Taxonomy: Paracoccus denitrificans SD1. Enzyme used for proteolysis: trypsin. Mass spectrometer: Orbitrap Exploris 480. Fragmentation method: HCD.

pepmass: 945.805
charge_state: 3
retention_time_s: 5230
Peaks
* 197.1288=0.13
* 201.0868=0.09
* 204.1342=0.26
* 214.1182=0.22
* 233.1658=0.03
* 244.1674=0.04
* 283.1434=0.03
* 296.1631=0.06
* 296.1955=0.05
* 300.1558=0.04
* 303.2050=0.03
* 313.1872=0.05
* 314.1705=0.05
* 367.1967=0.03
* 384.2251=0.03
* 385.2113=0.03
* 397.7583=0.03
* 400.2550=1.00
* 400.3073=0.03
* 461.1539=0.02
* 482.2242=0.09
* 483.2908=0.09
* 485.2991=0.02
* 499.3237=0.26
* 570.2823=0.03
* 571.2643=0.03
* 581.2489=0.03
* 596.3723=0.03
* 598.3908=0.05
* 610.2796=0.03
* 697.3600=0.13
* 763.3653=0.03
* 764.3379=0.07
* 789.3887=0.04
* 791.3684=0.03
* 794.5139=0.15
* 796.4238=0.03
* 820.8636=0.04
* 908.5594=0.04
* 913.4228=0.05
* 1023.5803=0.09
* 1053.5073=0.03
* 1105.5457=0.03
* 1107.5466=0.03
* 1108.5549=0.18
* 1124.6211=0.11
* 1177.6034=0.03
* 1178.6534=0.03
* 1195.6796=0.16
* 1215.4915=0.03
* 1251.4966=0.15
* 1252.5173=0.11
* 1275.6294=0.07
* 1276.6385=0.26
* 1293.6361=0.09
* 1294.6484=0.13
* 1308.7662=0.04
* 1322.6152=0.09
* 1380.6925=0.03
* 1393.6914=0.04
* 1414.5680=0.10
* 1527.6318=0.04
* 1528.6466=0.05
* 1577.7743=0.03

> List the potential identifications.
EALADAGYSEDEYLLATDNPVVVPVGK
Conf.: confident, 99%
Other candidates: nothing close

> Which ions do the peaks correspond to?
ion	m/z
internal PV	197.1288
b2	201.0868
y2	204.1342
b3-H2O	296.1631
internal PVV	296.1955
internal LAD	300.1558
y3	303.2050
b3	314.1705
b4-H2O	367.1967
b4	385.2113
y8^2	397.7583
y4	400.2550
internal SEDE	461.1539
b5-H2O	482.2242
y5	499.3237
b6	571.2643
y6	598.3908
b7-H2O	610.2796
a8	763.3653
b8	791.3684
y8	794.5139
y9	908.5594
y10	1023.5803
y11	1124.6211
y12-NH3	1178.6534
y12	1195.6796
b12	1251.4966
y13	1308.7662
b13	1414.5680
b14	1527.6318
b14+i	1528.6466

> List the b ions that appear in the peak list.
b2, b3, b4, b6, b8, b12, b13 and b14.

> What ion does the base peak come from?
The identity of the m/z 400.2550 peak is y4: the last 4 residues (PVGK), charge 1+.